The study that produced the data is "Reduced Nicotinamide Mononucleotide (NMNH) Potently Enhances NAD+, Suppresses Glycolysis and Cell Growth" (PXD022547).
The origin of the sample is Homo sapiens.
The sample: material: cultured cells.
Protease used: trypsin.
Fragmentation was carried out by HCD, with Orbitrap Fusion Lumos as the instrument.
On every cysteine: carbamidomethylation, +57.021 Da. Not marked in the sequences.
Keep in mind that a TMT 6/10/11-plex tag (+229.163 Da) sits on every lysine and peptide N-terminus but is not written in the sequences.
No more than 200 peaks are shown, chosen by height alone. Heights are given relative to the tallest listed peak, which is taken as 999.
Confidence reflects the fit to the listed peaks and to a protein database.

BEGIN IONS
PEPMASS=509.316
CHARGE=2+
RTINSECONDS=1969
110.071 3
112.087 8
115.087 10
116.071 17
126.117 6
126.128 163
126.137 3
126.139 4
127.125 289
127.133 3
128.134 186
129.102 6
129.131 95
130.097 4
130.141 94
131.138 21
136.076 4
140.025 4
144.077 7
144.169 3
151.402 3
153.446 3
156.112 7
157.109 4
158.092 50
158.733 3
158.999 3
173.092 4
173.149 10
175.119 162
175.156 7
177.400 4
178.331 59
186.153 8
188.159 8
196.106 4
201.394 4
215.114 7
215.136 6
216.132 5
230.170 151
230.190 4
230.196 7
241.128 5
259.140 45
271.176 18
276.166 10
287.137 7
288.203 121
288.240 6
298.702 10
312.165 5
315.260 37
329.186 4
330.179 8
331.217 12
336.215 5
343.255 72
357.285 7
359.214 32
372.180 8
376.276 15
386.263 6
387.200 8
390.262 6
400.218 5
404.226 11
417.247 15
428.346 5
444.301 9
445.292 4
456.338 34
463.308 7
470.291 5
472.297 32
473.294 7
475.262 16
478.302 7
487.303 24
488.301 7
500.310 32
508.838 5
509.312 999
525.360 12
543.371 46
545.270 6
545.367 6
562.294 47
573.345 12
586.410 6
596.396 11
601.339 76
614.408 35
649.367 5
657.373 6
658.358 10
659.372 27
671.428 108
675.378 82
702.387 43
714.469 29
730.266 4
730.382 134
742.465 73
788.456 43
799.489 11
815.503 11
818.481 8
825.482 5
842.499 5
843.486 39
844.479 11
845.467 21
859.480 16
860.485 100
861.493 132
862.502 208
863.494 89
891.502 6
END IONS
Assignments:
- 175.119: y(1)
- 276.166: y(2)
- 404.226: y(4)
- 475.262: y(5)
- 562.294: y(6)
- 675.378: y(7)
- 343.255: b(1)
- 456.338: b(2)
- 543.371: b(3)
- 614.408: b(4)
- 671.428: b(5)
- 742.465: b(6)
- 157.109: y(1)-H2O
- 158.092: y(1)-NH3
- 259.140: y(2)-NH3
- 330.179: y(3)-NH3
- 387.200: y(4)-NH3
- 545.270: y(6)-NH3
- 657.373: y(7)-H2O
- 658.358: y(7)-NH3
- 329.186: y(7)-H2O²⁺
- 525.360: b(3)-H2O
- 596.396: b(4)-H2O
- 315.260: a(1)
- 428.346: a(2)
- 586.410: a(4)
- 714.469: a(6)
- 500.310: parent-H2O²⁺
- 509.312: parent²⁺
- 287.137: int. SAGA
- 112.087: imm(R-NH3)
- 230.170: intact tag
- 126.117: reporter
- 126.128: reporter
- 126.137: reporter
- 127.125: reporter
- 127.133: reporter
- 128.134: reporter
- 129.131: reporter
- 130.141: reporter
- 131.138: reporter
Putative IDs:
- LLSAGATR - 0.99
Modifications: only the fixed ones; Matched intensity: 65%; Bond coverage: 7 of 7